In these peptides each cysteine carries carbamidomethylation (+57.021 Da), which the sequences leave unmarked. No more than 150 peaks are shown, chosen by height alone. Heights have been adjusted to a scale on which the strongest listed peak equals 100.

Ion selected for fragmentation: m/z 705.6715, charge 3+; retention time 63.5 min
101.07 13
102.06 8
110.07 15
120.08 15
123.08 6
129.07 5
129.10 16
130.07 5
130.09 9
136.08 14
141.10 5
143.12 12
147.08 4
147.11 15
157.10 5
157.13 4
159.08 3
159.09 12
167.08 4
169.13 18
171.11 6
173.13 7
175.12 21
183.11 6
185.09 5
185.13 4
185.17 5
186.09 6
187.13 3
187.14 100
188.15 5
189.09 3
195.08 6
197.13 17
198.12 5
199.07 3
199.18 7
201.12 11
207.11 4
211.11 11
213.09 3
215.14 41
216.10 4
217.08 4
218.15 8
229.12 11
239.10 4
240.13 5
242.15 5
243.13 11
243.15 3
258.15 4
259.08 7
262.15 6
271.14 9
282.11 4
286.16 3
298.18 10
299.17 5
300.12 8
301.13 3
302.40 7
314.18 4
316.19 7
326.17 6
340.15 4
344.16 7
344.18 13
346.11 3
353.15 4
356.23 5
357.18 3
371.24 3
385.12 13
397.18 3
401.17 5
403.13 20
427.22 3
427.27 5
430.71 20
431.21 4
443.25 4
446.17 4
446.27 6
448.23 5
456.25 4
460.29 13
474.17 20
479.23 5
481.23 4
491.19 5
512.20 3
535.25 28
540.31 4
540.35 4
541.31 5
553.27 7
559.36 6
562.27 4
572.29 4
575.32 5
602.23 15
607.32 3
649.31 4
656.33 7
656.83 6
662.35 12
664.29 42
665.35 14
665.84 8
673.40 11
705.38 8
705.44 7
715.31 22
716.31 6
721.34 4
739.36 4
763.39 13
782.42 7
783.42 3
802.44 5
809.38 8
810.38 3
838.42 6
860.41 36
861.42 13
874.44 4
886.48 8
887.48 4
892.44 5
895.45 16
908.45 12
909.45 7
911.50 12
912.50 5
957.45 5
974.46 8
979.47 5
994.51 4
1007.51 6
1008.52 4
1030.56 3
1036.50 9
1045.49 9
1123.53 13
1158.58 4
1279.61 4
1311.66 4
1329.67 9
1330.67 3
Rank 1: (-17.03)-QM(+15.99)SGAQIK(+114.04)IANPVEGSTDR
Match probability: 90%
PTMs: cyclisation to pyroglutamate on the N-terminus, oxidation on M2 and a diglycine remnant of ubiquitin on K8 | Theoretical neutral mass: 2114.0062 Da | Mass error: -6.4 ppm | Matched intensity: 29% | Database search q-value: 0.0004 | Order taken from the database: Q1-M2, P12-V13, G15-D18
Peak identities: 664.29 is y6, 860.41 is y8, 535.25 is y5, 715.31 is b7, 175.12 is y1, 430.71 is y8++, 474.17 is b5, 403.13 is b4, 602.23 is b6, 101.07 is immonium Q, 861.42 is y8 13C, 385.12 is b4-H2O, 1045.49 is y10, 102.06 is immonium E, 974.46 is y9, 259.08 is b2, 344.16 is SGAQ internal, 716.31 is b7 13C, 326.17 is PVE internal, 195.08 is b2-CH4SO, 957.45 is b8, 427.27 is K(+114.04)IA internal, 299.17 is IAN internal, 479.23 is b8++, 541.31 is K(+114.04)IAN internal, 1158.58 is y11, 282.11 is b3-CH4SO, 446.17 is a5, 431.21 is y8++ 13C, 540.35 is IK(+114.04)IA internal, 216.10 is SGA internal, 346.11 is b3
Further peaks fit a co-eluting peptide: GTHTGVWVGVSGSETSEALSR/3 at m/z 706.35, with 159.08 is b2, 262.15 is y2, 397.18 is b4, 446.27 is y4, 553.27 is b6, 575.32 is y5, 662.35 is y6, 739.36 is b7, 763.39 is y7, 838.42 is b8, 892.44 is y8, 895.45 is b9, 979.47 is y9, 994.51 is b10, 1036.50 is y10, 1123.53 is y11, 1279.61 is y13

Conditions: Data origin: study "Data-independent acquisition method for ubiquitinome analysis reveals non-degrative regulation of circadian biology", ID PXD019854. Species of origin: Homo sapiens. Conditions of this sample: strain: U2OS; material: cells; treatment: MG132 (proteasome inhibitor); dose: 10 µM; time: 4 h; medium: DMEM with 10% fetal bovine serum; extract: diGly (K-ε-GG) antibody enrichment; fraction: pool P1. The peptides come from proteins digested with trypsin. The spectra come from Q Exactive, and fragmentation was by HCD.